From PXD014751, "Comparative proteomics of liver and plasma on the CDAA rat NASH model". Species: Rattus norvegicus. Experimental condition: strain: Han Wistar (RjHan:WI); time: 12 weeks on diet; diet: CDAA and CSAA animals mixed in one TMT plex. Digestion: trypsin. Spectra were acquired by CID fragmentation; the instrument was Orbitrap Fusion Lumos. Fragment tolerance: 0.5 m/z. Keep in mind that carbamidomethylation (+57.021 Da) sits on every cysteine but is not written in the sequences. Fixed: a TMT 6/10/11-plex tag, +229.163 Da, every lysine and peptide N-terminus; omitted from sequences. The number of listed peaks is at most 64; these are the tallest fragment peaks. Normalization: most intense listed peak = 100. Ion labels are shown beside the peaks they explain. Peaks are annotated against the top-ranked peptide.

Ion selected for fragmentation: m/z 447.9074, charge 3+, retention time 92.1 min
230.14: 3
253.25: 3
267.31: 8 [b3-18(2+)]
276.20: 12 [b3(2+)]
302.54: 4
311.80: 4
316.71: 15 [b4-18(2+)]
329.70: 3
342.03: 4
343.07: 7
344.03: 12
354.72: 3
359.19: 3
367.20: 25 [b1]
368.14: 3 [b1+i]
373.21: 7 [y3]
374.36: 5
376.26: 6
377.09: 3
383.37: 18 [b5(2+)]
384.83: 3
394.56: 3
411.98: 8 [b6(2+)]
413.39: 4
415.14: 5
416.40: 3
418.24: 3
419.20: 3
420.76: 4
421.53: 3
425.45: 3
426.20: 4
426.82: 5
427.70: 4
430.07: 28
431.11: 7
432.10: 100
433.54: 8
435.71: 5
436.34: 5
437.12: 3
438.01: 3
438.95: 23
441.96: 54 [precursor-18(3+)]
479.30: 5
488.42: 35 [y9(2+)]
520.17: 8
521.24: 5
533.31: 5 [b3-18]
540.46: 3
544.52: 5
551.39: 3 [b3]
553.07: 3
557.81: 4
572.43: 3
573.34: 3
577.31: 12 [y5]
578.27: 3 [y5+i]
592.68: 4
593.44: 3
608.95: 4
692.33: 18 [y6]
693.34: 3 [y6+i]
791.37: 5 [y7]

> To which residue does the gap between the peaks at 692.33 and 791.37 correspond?
The difference is 99.04, which corresponds to valine (V), residue mass 99.07.

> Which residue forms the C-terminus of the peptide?
R (arginine).

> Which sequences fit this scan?
HPSVDGFTPR
Confidence: 0.98
Other candidates: -

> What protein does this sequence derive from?
Carbamoyl-phosphate synthase [ammonia], mitochondrial (Cps1, P07756), residues 817 to 826.

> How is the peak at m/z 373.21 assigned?
You are looking at y3 at m/z 373.21, which corresponds to the last 3 residues (TPR), charge 1+.